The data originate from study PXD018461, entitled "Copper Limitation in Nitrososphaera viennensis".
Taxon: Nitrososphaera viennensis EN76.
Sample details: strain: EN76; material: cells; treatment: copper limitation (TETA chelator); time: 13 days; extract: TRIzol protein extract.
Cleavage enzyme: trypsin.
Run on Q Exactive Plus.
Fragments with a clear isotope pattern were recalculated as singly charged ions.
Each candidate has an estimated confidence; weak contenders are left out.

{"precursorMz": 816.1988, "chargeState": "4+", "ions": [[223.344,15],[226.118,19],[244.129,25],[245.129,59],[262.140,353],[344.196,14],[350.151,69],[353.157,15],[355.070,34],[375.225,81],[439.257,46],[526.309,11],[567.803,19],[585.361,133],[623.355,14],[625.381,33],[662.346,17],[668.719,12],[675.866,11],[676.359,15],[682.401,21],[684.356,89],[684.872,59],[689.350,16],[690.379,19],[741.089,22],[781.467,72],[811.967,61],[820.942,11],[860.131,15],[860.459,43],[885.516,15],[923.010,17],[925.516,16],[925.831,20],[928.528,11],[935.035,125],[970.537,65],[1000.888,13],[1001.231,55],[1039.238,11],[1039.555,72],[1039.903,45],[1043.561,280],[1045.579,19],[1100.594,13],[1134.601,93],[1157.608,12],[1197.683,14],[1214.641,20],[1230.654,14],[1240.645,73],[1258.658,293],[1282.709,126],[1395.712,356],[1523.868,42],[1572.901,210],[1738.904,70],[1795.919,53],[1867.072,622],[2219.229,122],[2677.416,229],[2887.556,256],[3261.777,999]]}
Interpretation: ARINAVGVFDGGTHPFVGPVTTRVEVPLIDK [99%]
PTMs: none
Elemental formula: C148H237N41O42
Calculated monoisotopic mass: 3260.7670 Da
Matched intensity: 78%
From protein: Translation initiation factor 5A (eIF-5A, A0A060HQQ8)
Location: 37-67
Species: Nitrososphaera viennensis
Order taken from the database: A1-A5, P19-E25, P27-L28
Identified fragments: 262.140 = y2; 375.225 = y3; 585.361 = y5; 1523.868 = y14; 811.967 = y15++; 885.516 = y16++; 1867.072 = y17; 668.719 = y18+++; 2219.229 = y21; 526.309 = b5; 625.381 = b6; 682.401 = b7; 781.467 = b8; 928.528 = b9; 1043.561 = b10; 1100.594 = b11; 1157.608 = b12; 1258.658 = b13; 1395.712 = b14; 1738.904 = b17; 1795.919 = b18; 860.131 = b25+++; 2677.416 = b26; 2887.556 = b28; 1000.888 = b29+++; 1039.238 = b30+++; 244.129 = y2-H2O; 925.516 = y17-NH3++; 1240.645 = b13-H2O; 689.350 = b14-H2O++; 1230.654 = a13; 3261.777 = precursor; 245.129 = internal PF; 344.196 = internal PFV; 353.157 = internal GGTH; 439.257 = internal EVPL; 860.459 = b25+++ iso1